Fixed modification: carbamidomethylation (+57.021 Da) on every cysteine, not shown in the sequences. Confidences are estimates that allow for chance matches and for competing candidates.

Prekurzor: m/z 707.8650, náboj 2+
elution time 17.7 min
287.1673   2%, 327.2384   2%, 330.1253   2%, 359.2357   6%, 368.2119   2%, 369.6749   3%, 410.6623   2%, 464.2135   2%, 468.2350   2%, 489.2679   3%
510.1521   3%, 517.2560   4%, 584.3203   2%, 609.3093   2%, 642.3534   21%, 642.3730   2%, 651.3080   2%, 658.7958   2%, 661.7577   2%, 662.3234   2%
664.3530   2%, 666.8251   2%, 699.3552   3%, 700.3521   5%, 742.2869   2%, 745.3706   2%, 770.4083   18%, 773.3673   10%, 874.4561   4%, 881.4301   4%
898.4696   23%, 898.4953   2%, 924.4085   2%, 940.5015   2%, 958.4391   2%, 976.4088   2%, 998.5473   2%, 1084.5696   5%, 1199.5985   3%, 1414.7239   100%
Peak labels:
- y3, 359.2357
- y6, 642.3534
- y7, 770.4083
- y8, 898.4696
- y10, 1084.5696
- y11, 1199.5985
- y12^2+, 664.3530
- b5, 517.2560
- b7, 773.3673
- y8-NH3, 881.4301
- a5, 489.2679
- parent-NH3^2+, 699.3552
- parent, 1414.7239
Best candidate: SKDSVQQPADALR (99%)
Mods: none
Elemental formula: C58H99N19O22
Intensity explained: 76%
Backbone bonds with an ion: 7 of 12
Precursor neutral mass: 1413.715 Da

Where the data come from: Digest: trypsin. The mass spectrometer was timsTOF Pro.